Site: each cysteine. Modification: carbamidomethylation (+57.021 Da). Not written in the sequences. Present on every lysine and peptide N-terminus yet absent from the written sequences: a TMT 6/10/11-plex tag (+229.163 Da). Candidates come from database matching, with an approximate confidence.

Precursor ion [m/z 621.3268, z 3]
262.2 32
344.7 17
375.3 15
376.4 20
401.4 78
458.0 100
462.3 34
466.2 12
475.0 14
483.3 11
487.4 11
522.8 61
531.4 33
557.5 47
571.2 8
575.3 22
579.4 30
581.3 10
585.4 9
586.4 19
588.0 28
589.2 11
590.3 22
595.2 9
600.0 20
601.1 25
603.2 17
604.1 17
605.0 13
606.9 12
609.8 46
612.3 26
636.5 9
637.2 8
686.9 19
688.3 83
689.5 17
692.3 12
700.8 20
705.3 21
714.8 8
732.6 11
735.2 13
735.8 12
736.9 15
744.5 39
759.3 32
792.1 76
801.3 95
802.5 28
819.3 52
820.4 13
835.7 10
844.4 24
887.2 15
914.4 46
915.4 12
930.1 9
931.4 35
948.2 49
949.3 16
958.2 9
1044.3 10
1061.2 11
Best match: NCAILIENDQSISR (confidence 0.99)
Mods: only the fixed ones
Chemical formula: C74[13C]4H133N22[15N]O27S
Monoisotopic mass: 1860.9567 Da
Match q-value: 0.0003
Protein: Nibrin (NBN, O60934)
Location: 30-43
Neutral mass: 1860.959 Da
Residues whose order the peaks leave open: N1-A3
Peaks accounted for:
m/z 262.2: y2
m/z 375.3: y3
m/z 462.3: y4
m/z 590.3: y5
m/z 705.3: y6
m/z 819.3: y7
m/z 948.2: y8
m/z 475.0: y8(2+)
m/z 531.4: y9(2+)
m/z 588.0: y10(2+)
m/z 575.3: b3
m/z 688.3: b4
m/z 914.4: b6
m/z 522.8: b7(2+)
m/z 579.4: b8(2+)
m/z 700.8: b10(2+)
m/z 744.5: b11(2+)
m/z 844.4: b13(2+)
m/z 792.1: b12-H2O(2+)
m/z 801.3: b5 or b12(2+)
m/z 689.5: b4 iso1
m/z 820.4: y7 iso1
m/z 915.4: b6 iso1
m/z 949.3: y8 iso1

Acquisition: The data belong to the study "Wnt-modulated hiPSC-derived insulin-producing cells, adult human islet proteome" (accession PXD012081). The sample analysed here came from Homo sapiens. Sample details: run type: fraction series; material: hiPSC-derived pancreatic endocrine cells and adult pancreatic islets (mixed in TMT pool); extract: basic pH reversed-phase peptide fraction. Protease: trypsin. Instrument: Orbitrap Fusion (fragmentation by CID). Low-resolution MS/MS; allow 0.5 m/z on fragment masses.